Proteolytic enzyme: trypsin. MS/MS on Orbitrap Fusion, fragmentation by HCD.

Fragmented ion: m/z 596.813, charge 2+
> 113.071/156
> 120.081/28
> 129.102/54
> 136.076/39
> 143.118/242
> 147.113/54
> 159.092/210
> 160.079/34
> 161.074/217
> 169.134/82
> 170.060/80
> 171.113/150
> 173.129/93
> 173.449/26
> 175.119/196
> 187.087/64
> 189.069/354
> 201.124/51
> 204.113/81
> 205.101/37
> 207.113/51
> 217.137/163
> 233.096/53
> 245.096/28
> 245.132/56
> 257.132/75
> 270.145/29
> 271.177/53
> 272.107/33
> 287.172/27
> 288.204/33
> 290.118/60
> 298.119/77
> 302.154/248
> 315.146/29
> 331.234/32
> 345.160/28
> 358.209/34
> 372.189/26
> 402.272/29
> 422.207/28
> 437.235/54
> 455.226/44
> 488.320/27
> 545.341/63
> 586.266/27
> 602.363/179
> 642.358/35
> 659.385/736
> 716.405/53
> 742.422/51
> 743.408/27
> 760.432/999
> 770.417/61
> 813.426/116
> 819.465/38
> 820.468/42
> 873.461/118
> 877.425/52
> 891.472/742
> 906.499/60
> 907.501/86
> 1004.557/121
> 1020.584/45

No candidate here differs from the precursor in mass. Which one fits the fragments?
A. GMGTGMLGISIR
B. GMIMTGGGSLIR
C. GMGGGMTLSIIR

Pick B, GMIMTGGGSLIR.

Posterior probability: 99%
Labelled peaks:
y1: 175.119
y2: 288.204
y4: 488.320
y5: 545.341
y6: 602.363
y7: 659.385
y8: 760.432
y9: 891.472
y10: 1004.557
b2: 189.069
b3: 302.154
y2-NH3: 271.177
y7-NH3: 642.358
y8-H2O: 742.422
y8-NH3: 743.408
y9-H2O: 873.461
y9-H2O++: 437.235
a2: 161.074
internal-SL-CO: 173.129
internal-SL: 201.124
internal-MT-CO: 205.101
internal-MI-CO: 217.137
internal-MT: 233.096
internal-MI: 245.132
internal-MTG-H2O: 272.107
internal-MTG: 290.118